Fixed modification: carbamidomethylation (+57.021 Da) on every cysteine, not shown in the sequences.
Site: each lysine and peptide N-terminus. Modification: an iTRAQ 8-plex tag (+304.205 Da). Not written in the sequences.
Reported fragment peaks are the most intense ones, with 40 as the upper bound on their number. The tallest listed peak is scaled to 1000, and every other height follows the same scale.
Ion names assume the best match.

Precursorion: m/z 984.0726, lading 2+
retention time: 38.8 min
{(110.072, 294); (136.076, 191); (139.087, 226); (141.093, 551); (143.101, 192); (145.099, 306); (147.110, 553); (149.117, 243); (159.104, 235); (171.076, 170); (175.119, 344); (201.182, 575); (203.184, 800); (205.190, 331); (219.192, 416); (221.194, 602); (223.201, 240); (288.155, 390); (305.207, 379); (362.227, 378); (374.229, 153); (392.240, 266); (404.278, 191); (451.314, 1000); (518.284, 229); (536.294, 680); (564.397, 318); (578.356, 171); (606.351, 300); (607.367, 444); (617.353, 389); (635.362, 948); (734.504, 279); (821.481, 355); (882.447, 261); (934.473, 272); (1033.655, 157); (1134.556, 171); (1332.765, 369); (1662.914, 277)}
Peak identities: [(451.314, "y1+ +K"), (564.397, "y2+ +L"), (734.504, "y4+ +GL"), (1033.655, "y7+ +AEV"), (1332.765, "y10+ +PSD"), (392.240, "b1+ +S"), (536.294, "b3+ +GS"), (635.362, "b4+ +V"), (934.473, "b7+ +PSD"), (1134.556, "b9+ +AE"), (518.284, "b3-H2O+"), (617.353, "b4-H2O+"), (607.367, "a4+")]
Proposed peptide: SGSVPSDAEVGLLK 0.99
PTMs: only the fixed ones; Elemental formula: C72[13C]14H147N21[15N]2O28; Precursor error: +5.6 ppm; Explained intensity: 38%; Residues the ladder does not order: G2-S3, P5-D7, A8-E9, G11-L12

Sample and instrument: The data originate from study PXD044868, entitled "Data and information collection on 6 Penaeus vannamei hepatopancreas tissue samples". The sample is from Penaeus vannamei. Experimental condition: material: hepatopancreas; treatment: white spot syndrome virus infection; time: 12 h post infection. Proteins were digested with trypsin. Acquisition was done on Q Exactive HF.